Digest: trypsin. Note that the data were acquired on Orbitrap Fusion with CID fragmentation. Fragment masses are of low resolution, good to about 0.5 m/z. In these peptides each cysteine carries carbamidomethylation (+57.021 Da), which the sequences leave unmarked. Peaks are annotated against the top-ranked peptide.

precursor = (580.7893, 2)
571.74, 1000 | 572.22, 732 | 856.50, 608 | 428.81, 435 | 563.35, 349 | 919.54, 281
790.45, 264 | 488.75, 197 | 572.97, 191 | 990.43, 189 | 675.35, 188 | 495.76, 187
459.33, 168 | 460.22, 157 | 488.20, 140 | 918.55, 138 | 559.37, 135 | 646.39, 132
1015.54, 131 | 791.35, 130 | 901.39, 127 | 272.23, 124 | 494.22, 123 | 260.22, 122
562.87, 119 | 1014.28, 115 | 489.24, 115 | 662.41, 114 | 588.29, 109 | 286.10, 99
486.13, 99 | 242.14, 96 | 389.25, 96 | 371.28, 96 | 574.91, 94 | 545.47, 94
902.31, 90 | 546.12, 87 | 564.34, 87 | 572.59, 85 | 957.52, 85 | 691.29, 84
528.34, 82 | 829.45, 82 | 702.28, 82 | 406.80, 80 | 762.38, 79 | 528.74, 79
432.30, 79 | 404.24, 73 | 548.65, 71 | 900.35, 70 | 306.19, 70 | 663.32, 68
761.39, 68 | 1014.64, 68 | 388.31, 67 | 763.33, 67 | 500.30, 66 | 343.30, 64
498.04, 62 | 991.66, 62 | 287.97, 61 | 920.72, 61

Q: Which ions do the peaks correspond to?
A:
b3	242.14
y2	260.22
a4	343.30
b4 or y3-NH3	371.28
y3	388.31
y4	459.33
b5	486.13
y9++	495.76
precursor-H2O++	571.74
y5	588.29
y6	675.35
b7	702.28
y7	790.45
y7 isotope	791.35
b9	901.39
b9 isotope	902.31
y8	919.54
y8 isotope	920.72
y9	990.43
b10	1014.64

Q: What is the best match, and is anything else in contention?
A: GLAEDSEAQIK 99%

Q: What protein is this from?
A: Apple domain-containing protein (AB1Y20_016331, A0AB34ICG1), residues 2023 to 2033.

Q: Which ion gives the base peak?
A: The annotation at m/z 571.74 is precursor-H2O++, which stands for the whole peptide after loss of water.

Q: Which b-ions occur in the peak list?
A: b3, b5, b7, b9 and b10.

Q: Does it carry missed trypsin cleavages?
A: No missed sites.